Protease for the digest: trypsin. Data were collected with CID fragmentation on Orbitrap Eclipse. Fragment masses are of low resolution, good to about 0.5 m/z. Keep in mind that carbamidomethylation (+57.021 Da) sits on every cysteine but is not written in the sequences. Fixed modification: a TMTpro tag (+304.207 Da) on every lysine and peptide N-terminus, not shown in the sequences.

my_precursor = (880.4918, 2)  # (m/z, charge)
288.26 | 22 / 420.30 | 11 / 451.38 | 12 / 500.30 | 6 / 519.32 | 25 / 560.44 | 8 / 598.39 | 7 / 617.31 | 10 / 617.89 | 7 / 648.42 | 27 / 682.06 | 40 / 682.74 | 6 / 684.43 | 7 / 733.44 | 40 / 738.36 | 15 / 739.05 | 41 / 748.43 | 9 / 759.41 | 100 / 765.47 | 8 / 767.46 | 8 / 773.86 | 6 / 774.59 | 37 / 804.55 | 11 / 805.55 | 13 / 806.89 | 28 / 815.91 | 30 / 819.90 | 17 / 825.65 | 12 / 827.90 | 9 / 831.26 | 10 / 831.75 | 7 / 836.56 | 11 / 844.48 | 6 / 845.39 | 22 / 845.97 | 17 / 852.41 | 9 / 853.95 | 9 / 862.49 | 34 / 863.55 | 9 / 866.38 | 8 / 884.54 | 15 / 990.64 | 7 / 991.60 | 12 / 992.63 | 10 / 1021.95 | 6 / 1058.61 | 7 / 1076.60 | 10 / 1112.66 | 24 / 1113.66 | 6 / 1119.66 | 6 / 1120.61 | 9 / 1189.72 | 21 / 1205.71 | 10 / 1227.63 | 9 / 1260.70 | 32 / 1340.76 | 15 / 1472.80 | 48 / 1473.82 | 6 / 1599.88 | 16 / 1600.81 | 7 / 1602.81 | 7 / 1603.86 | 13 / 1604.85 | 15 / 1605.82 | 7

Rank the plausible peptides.
#1 DIDLDSLLAPDIR [confident, 99%]

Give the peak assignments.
{"y2": 288.26, "b1": 420.30, "y4": 500.30, "b3": 648.42, "y6": 684.43, "a4": 733.44, "y8-H2O": 866.38, "y8": 884.54, "b7-H2O": 1058.61, "b7": 1076.60, "y10": 1112.66, "y10+i": 1113.66, "b8": 1189.72, "y11": 1227.63, "b9": 1260.70, "y12": 1340.76, "b11": 1472.80, "b11+i": 1473.82}

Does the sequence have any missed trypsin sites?
No site was missed.

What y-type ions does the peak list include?
y2, y4, y6, y8, y10, y11 and y12.